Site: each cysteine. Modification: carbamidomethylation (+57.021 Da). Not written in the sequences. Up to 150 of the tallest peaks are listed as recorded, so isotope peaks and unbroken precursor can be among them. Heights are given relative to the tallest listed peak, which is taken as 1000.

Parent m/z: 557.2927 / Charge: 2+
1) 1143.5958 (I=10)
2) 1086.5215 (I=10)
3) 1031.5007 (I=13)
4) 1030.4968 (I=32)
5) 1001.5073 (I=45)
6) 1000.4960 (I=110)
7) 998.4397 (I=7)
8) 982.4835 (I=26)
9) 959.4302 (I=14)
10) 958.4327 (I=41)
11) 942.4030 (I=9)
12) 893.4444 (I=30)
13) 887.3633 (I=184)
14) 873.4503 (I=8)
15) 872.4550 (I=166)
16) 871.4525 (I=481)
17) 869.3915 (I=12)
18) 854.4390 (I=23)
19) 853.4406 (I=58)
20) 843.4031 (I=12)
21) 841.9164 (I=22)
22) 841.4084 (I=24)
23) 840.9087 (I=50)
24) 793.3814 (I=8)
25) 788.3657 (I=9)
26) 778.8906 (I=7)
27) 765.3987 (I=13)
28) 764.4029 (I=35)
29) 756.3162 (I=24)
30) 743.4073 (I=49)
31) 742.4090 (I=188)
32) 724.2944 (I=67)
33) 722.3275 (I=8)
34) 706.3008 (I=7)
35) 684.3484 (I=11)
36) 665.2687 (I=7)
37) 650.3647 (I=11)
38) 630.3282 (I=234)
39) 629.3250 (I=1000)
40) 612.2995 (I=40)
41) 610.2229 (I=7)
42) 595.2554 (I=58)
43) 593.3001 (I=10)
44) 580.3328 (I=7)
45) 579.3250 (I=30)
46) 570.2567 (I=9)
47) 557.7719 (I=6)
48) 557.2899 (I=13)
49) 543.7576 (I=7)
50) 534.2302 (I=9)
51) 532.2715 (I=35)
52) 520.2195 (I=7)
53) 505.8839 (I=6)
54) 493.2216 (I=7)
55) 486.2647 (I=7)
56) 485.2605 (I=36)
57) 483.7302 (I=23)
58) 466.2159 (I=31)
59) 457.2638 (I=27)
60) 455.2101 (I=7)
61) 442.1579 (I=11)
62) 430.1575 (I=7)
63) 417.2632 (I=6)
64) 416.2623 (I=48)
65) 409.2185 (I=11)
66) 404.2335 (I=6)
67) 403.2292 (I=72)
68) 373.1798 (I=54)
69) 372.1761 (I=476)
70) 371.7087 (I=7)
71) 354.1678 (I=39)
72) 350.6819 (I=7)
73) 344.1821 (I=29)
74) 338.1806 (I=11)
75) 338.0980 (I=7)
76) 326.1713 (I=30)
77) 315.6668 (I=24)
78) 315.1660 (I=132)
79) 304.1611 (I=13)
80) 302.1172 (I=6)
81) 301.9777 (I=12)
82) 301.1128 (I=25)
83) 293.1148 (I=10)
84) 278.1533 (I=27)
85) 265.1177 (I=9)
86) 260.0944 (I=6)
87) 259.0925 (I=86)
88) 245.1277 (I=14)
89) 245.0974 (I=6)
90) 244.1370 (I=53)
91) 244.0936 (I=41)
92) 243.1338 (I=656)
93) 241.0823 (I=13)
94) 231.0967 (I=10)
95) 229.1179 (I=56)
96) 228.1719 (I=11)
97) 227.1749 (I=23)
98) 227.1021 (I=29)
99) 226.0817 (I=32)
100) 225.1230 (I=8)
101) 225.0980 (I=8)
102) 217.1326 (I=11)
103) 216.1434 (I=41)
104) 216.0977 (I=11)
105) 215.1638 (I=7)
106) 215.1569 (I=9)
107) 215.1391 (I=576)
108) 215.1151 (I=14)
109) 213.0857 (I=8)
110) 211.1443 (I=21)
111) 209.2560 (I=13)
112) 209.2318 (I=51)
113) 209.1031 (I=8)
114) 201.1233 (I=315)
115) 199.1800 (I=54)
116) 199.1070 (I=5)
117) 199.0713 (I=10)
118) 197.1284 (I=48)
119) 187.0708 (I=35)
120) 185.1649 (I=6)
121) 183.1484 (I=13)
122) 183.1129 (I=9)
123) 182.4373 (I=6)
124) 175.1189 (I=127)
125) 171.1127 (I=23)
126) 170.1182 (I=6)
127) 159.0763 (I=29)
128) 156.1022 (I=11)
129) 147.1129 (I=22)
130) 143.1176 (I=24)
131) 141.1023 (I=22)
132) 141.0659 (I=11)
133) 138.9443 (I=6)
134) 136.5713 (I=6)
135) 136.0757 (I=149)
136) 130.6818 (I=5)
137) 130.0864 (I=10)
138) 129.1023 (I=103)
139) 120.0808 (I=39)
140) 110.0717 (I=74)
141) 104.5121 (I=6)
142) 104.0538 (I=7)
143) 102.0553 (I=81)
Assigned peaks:
- 102.0553: imm(E)
- 175.1189: y1
- 183.1484: internal LP-28
- 199.1070: internal PE-28
- 201.1233: internal EV-28
- 211.1443: internal LP
- 215.1391: a2
- 225.1230: b2-18
- 227.1021: internal PE
- 229.1179: internal EV
- 231.0967: internal EE-28
- 241.0823: internal EE-18
- 243.1338: b2
- 244.1370: b2 iso1
- 259.0925: internal EE
- 260.0944: internal EE iso1
- 304.1611: y2
- 315.1660: y5(2+)
- 315.6668: y5(2+) iso1
- 326.1713: internal PEV
- 344.1821: a3
- 354.1678: b3-18
- 371.7087: y6(2+)
- 372.1761: b3
- 373.1798: b3 iso1
- 403.2292: y3
- 404.2335: y3 iso1
- 455.2101: internal PEVE
- 457.2638: a4
- 485.2605: b4
- 486.2647: b4 iso1
- 532.2715: y4
- 557.2899: p(2+)
- 612.2995: y5-17
- 629.3250: y5
- 630.3282: y5 iso1
- 742.4090: y6
- 743.4073: y6 iso1
- 853.4406: y7-18
- 854.4390: y7-18 iso1
- 871.4525: y7
- 872.4550: y7 iso1
- 982.4835: y8-18
- 1000.4960: y8
- 1001.5073: y8 iso1
Candidates, best first:
1) LEELPEVER, 99%
Error: -0.5 ppm; Share of listed intensity explained: 72%; Backbone bonds with an ion: 8 of 8; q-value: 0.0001; Neutral mass: 1112.571 Da; Order not fixed by the main ion series: none
Looks chimeric with: IGENEPSEHSIHENAYGLAR (4+), giving b2 171.1127, y4 416.2623, y5 579.3250, y6 650.3647, y7 764.4029, y8 893.4444, y10 1143.5958

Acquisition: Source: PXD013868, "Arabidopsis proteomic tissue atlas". Sample species: Arabidopsis thaliana. Experimental condition: strain: Columbia-0; genotype: wild type. Cleaved with trypsin. Peptides were fragmented with HCD and the spectra were recorded on Q Exactive HF.